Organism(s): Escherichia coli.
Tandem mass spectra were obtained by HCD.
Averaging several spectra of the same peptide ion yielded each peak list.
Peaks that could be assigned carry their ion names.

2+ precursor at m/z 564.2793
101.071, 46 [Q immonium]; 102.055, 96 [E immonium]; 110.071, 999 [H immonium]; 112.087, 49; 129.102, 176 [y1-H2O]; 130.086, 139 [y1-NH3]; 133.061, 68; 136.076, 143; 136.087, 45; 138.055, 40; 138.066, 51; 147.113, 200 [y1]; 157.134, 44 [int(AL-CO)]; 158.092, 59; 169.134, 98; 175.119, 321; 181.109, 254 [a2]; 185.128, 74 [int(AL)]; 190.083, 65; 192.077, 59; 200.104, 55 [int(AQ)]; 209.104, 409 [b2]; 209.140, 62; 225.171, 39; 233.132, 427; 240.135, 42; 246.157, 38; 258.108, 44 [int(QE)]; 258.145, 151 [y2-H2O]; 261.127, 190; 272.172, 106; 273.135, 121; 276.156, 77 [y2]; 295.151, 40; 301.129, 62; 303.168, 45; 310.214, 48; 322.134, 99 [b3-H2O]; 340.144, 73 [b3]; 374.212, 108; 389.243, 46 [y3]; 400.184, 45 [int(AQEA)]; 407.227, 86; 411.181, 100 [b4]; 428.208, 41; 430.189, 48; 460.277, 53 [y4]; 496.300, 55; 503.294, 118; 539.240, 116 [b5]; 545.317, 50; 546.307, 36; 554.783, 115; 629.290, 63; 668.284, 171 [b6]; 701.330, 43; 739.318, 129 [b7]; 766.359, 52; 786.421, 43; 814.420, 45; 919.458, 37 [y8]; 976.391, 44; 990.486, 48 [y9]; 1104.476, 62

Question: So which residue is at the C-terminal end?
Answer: K, that is, lysine.

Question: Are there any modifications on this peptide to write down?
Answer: The answer is no.

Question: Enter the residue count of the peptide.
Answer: It has 10 residues.

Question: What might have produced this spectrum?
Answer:
#1 HAMAQEALEK (almost certain)

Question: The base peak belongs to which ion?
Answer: That peak, m/z 110.071, is H immonium: the immonium ion of histidine.